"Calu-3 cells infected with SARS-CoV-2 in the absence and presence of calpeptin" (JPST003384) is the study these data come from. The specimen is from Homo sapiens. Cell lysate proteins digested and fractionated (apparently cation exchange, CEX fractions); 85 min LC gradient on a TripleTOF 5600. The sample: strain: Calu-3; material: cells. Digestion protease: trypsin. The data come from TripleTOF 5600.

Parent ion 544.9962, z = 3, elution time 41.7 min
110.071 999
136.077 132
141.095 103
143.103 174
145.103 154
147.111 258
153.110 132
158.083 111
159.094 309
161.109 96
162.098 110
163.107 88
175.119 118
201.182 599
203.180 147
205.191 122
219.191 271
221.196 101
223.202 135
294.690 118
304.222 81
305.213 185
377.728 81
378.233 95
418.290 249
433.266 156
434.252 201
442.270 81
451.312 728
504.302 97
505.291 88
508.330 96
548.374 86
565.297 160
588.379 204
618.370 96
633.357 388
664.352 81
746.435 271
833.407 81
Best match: [iTRAQ8plex]-QAEIWLHK[iTRAQ8plex]
Probability: 99%
PTMs: an iTRAQ 8-plex tag on the N-terminus and an iTRAQ 8-plex tag on K8; Molecular formula: C62[13C]14H121N19[15N]2O18; Error: +3.6 ppm; Protein: Elongation factor Ts, mitochondrial (TSFM, P43897); Location: 77-84; Organism: Homo sapiens
Interpreted peaks:
immonium H 110.071
y1 451.312
b3 633.357
immonium W 159.094
b4 746.435
y2 588.379
b1 433.266
y2++ 294.690
b2 504.302